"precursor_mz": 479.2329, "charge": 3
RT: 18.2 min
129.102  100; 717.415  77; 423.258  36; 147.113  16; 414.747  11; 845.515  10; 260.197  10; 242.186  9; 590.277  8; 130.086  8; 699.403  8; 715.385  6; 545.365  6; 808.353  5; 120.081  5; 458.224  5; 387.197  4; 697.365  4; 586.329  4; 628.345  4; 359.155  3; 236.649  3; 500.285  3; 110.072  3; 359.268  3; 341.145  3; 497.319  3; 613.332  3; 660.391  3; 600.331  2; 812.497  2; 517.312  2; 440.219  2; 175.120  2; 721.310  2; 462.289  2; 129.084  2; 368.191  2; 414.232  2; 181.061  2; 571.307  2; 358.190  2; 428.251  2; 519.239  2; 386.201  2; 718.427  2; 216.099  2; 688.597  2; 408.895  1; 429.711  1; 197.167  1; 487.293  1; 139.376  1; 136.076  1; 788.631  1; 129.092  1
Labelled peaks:
129.102	y1-H2O
130.086	y1-NH3
147.113	y1
358.190	b6++
386.201	y3-H2O
387.197	b3
500.285	b4
519.239	y4
590.277	y5
628.345	b5
697.365	b6-H2O
715.385	b6
721.310	y6
808.353	y7
Ranking:
1) TRELQSMADQEK: 99%
Calculated monoisotopic mass: 1434.6773 Da
Precursor mass error: -0.3 ppm
Explained intensity: 40%
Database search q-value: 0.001
Order not fixed by the main ion series: T1-E3, D9-E11

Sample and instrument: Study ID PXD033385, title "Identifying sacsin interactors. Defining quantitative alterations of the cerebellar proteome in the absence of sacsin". The study covers Homo sapiens and Mus musculus. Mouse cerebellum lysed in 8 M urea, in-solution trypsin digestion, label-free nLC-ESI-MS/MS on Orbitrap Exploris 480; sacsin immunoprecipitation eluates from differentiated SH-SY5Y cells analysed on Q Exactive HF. Sample details: strain: C57BL/6; material: cerebellum; genotype: Sacs knockout; extract: whole tissue lysate (8 M urea); method: Orbitrap Exploris 480. Cleavage enzyme: trypsin. For these spectra the fragmentation method was HCD.